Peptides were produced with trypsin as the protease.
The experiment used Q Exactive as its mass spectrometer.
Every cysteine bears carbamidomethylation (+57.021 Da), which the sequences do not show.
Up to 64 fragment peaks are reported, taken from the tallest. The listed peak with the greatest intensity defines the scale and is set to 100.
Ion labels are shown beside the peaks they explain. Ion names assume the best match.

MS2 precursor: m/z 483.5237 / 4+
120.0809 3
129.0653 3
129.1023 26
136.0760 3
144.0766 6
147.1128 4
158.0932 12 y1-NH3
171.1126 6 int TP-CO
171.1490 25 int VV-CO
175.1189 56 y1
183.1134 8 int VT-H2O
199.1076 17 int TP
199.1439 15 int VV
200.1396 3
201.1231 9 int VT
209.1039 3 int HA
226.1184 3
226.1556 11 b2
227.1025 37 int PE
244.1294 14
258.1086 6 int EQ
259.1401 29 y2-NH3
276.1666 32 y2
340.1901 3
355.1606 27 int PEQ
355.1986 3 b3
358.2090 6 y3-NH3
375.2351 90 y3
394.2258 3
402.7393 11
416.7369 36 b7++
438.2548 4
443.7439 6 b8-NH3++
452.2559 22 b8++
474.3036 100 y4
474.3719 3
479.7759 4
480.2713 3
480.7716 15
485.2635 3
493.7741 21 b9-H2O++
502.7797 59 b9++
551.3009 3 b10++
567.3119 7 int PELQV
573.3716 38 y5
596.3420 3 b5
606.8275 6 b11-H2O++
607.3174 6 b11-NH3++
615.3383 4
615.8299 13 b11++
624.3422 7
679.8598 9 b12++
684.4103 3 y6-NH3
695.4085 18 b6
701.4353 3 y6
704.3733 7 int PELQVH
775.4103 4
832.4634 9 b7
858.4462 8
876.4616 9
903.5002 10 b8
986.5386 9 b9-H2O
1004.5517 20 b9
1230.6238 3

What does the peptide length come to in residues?
17 amino acid residues.

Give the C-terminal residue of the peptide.
Arginine (R).

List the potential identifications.
* KPELQVHATPEQVVVTR - near certain

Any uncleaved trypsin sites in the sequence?
No missed cleavages.

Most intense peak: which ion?
The signal at m/z 474.3036 corresponds to y4, namely the last 4 residues (VVTR), charge 1+.